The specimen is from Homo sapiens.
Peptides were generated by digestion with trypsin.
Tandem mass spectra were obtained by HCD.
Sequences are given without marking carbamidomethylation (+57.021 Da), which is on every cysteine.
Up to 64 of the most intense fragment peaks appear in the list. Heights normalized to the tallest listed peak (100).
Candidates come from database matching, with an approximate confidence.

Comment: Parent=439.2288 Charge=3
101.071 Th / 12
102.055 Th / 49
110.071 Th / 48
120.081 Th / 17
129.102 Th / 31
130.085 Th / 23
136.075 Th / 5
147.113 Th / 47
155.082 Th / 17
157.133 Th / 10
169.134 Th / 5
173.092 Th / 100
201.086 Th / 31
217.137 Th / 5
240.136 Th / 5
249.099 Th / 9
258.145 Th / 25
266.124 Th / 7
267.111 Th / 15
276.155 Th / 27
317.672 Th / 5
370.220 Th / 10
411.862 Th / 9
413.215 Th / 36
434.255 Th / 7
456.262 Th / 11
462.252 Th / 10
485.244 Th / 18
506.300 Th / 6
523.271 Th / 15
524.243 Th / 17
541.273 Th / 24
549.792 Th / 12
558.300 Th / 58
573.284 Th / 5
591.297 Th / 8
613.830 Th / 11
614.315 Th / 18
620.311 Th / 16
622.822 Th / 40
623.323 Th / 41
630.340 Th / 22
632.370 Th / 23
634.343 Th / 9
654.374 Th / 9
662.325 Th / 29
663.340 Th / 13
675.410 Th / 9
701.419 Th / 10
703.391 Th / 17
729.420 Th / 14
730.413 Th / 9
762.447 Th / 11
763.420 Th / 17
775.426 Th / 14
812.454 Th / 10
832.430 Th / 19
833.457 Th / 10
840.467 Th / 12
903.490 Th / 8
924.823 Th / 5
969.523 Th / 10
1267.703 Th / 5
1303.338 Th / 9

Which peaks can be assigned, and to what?
147.113 is y1 +K | 276.155 is y2 +E | 413.215 is y3 +H | 541.273 is y4 +Q | 558.300 is y9++ | 622.822 is y10++ +E | 201.086 is b2 +AE | 662.325 is b6 | 129.102 is y1-H2O | 130.085 is y1-NH3 | 258.145 is y2-H2O | 524.243 is y4-NH3 | 549.792 is y9-NH3++ | 614.315 is y10-NH3++ | 173.092 is a2 | 249.099 is internal-HE-H2O | 266.124 is internal-QH | 267.111 is internal-HE | 101.071 is Q immonium | 102.055 is E immonium | 110.071 is H immonium | 120.081 is F immonium | 623.323 is y10++ isotope

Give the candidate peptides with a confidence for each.
* AEFRSALQHEK (very strong)

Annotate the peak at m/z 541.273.
Ion: y4. m/z: 541.273. Corresponds to the last 4 residues (QHEK), charge 1+.

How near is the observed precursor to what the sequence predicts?
Expected m/z 439.2300; deviation -2.6 ppm.

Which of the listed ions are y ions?
y1, y2, y3, y4, y9 and y10.

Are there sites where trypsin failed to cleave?
1; cleavage was missed after R4.